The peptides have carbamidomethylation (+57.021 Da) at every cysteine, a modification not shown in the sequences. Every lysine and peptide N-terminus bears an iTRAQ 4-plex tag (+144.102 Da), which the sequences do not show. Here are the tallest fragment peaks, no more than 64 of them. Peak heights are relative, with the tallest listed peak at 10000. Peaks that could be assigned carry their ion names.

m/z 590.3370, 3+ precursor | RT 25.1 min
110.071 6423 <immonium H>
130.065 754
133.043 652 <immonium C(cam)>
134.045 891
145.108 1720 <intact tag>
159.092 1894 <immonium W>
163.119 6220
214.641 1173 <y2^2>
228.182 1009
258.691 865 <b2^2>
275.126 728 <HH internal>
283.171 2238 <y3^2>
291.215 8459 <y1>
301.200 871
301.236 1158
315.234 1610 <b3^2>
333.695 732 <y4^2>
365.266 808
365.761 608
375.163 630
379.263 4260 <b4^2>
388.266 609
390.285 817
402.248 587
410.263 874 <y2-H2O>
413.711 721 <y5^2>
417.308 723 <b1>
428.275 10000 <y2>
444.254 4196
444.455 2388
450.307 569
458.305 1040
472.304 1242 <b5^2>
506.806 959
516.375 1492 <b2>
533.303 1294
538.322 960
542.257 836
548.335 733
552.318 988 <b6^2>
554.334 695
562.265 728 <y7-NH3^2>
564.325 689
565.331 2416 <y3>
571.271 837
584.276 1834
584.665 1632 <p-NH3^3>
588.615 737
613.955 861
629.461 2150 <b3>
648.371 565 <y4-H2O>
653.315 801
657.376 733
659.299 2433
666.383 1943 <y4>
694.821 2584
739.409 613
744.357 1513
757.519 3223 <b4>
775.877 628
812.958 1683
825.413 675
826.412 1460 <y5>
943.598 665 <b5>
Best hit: KVIQWCTHHK
Certainty: 0.99
PTMs: only the fixed ones | Error: -2.3 ppm | Share of listed intensity explained: 58% | Bonds covered: 9 of 9 | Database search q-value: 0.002 | Protein match: S-phase kinase-associated protein 1 (SKP1, P63208) | Observed mass: 1767.989 Da | Residues whose order the peaks leave open: none

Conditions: The material is from Homo sapiens. Sample details: strain: HCT116; material: cells; health: colorectal cancer; itraq mix: metastatic clone (116, 117) vs non-metastatic parent clone (114, 115). Protein digestion was performed with trypsin. These spectra were measured on LTQ Orbitrap Velos.